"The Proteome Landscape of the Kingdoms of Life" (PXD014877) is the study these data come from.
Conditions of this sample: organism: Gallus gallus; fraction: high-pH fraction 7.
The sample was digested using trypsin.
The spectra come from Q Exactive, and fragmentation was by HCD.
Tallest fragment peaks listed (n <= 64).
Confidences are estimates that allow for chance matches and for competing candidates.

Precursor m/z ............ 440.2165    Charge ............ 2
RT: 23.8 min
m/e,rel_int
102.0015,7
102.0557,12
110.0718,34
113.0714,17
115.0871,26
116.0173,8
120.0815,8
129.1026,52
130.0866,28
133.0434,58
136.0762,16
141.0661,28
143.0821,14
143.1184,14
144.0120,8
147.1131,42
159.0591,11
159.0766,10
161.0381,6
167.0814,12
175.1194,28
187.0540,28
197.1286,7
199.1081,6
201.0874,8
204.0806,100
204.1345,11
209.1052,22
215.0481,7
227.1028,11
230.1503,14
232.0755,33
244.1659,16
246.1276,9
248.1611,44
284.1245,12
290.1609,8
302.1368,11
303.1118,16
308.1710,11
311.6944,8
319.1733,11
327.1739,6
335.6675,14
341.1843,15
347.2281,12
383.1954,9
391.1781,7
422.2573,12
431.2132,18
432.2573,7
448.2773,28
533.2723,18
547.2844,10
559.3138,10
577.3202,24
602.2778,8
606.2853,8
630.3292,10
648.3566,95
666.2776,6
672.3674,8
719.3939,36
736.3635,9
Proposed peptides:
- C(cam)AAETVTK: confident, 99%
Formula: C35H62N10O14S; Theoretical neutral mass: 878.4168 Da; Precursor error: +1.9 ppm; Intensity explained: 57%; Neutral mass: 878.418 Da
Fragment ions: 102.0557 -> immonium E, 115.0871 -> internal AA-CO, 129.1026 -> y1-H2O+, 130.0866 -> y1-NH3+, 133.0434 -> a1+, 143.0821 -> internal AA, 147.1131 -> y1+, 201.0874 -> internal AE, 204.0806 -> a2+, 230.1503 -> y2-H2O+, 232.0755 -> b2+, 248.1611 -> y2+, 284.1245 -> internal AET-H2O, 302.1368 -> internal AET, 303.1118 -> b3+, 347.2281 -> y3+, 431.2132 -> precursor-H2O++, 448.2773 -> y4+, 559.3138 -> y5-H2O+, 577.3202 -> y5+, 648.3566 -> y6+, 719.3939 -> y7+